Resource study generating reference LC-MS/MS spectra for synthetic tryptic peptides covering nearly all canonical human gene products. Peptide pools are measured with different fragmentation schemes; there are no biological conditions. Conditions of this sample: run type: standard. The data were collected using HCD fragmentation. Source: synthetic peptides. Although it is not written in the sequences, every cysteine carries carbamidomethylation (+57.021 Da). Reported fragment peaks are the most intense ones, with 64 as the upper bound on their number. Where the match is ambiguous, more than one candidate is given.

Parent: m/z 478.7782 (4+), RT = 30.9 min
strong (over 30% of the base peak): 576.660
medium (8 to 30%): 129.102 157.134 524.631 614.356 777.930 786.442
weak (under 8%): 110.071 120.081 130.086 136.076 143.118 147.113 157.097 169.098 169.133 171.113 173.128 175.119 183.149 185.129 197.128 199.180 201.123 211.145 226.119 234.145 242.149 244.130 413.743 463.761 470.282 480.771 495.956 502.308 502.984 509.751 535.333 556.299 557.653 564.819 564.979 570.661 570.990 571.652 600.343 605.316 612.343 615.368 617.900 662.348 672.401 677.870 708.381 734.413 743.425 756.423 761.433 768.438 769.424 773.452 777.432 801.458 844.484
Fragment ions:
  129.102 internal-GV-28
  136.076 imm. Y
  143.118 internal-LG-28
  157.097 internal-GV
  157.134 a2
  169.098 internal-PA
  171.113 internal-LG
  173.128 internal-SL-28
  175.119 y1
  185.129 b2
  201.123 internal-SL
  226.119 internal-PQ
  242.149 b3
  244.130 internal-GVS
  480.771 y7(2+)
  524.631 y13(3+)
  556.299 y9-17(2+)
  557.653 y14(3+)
  564.819 y9(2+)
  576.660 y15(3+)
  605.316 y4-17
  614.356 y16(3+)
  677.870 y11-17(2+)
  734.413 y12-17(2+)
  777.432 y13-18(2+)
  777.930 y13-17(2+)
  786.442 y13(2+)
Suggested sequence: ALGVSLSRPAPQIQYRR (90%)
Chemical formula: C84H142N28O23
Calculated mass: 1911.0803 Da
Error: +1.8 ppm
Explained intensity: 78%
Order not shown by the fragments: S5-R8, P9-A10, P11-R16